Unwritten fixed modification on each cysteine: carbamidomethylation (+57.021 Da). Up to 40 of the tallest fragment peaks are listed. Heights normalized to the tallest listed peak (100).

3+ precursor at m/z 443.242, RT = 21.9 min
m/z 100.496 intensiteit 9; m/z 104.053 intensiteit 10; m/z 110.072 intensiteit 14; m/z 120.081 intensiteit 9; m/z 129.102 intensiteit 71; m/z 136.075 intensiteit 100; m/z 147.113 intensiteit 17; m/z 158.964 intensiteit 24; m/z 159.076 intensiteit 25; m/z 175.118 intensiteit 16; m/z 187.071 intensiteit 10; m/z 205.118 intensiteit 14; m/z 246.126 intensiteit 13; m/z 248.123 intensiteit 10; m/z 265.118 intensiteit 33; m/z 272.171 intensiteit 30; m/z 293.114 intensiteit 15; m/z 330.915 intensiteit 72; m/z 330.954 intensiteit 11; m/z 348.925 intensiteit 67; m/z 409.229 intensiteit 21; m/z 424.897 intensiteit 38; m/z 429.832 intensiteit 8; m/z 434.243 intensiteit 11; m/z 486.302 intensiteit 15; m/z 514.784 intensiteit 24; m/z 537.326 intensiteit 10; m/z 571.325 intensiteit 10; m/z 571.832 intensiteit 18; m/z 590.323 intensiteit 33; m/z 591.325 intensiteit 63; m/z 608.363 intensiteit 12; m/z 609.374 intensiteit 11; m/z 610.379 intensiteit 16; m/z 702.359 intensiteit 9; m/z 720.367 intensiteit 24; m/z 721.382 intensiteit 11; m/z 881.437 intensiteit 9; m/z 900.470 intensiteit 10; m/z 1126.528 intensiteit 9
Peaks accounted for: y1 +R = 175.12 | y2 +P = 272.17 | y3 +H = 409.23 | y3 2+ = 205.12 | y4 +K = 537.33 | y7 +ESF = 900.47 | y8 2+ +K = 514.78 | y9 2+ +I = 571.33 | b2 +DA = 187.07 | a2 = 159.08 | H immonium = 110.07 | F immonium = 120.08
Leading candidate: DAIKESFKHPR
Confidence: near certain, 99%
Calculated monoisotopic mass: 1326.7044 Da | Matched intensity: 21% | Backbone bonds with an ion: 7 of 10 | From protein: DNA topoisomerase 1 (topA, A0ABM5LW71) | Organism: Bacillus atrophaeus | Order not fixed by the main ion series: D1-A2, E5-F7

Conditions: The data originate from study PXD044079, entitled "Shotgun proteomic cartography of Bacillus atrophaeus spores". This sample is of Bacillus atrophaeus ATCC 9372 origin. Sample conditions: strain: ATCC 9372; material: spores; extract: SDS-PAGE single band, trypsin digest. The peptides result from digestion with trypsin. Which instrument? Q Exactive HF.